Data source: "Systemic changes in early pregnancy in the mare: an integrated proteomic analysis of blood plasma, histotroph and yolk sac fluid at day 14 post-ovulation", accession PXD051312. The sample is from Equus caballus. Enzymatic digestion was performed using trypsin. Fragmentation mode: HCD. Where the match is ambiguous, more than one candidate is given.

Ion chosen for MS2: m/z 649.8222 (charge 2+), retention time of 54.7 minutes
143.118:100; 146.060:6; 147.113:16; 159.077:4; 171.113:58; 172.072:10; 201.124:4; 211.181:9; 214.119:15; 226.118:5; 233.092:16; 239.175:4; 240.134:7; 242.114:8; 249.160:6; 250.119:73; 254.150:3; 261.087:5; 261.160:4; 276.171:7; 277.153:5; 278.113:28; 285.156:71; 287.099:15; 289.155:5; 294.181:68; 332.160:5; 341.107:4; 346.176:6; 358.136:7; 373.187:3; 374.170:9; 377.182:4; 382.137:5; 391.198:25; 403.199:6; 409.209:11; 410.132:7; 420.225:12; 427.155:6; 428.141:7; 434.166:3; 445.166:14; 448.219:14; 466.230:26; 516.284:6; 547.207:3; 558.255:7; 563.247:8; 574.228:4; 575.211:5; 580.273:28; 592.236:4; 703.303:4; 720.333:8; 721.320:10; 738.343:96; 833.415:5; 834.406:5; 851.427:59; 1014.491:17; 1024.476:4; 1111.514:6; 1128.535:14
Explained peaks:
* 147.113 = y1 +K
* 294.181 = y2 +F
* 409.209 = y3 +D
* 466.230 = y4 +G
* 580.273 = y5 +N
* 738.343 = y7 +SA
* 851.427 = y8 +L
* 1014.491 = y9 +Y
* 1128.535 = y10 +N
* 171.113 = b2 +AV
* 285.156 = b3 +N
* 448.219 = b4 +Y
* 833.415 = b8
* 276.171 = y2-H2O
* 277.153 = y2-NH3
* 391.198 = y3-H2O
* 563.247 = y5-NH3
* 720.333 = y7-H2O
* 721.320 = y7-NH3
* 834.406 = y8-NH3
* 1111.514 = y10-NH3
* 143.118 = a2
* 420.225 = a4
* 159.077 = internal SA
* 172.072 = internal NG
* 201.124 = internal LS
* 214.119 = internal VN
* 250.119 = internal NY-CO
* 278.113 = internal NY
* 287.099 = internal NGD
* 358.136 = internal ANGD
* 377.182 = internal VNY
* 434.166 = internal NGDF
Best hit: AVNYLSANGDFK
Conf.: firm, 99%
Molecular formula: C58H87N15O19 | Cleavages seen: 9 of 11 | Order not shown by the fragments: A1-V2, S6-A7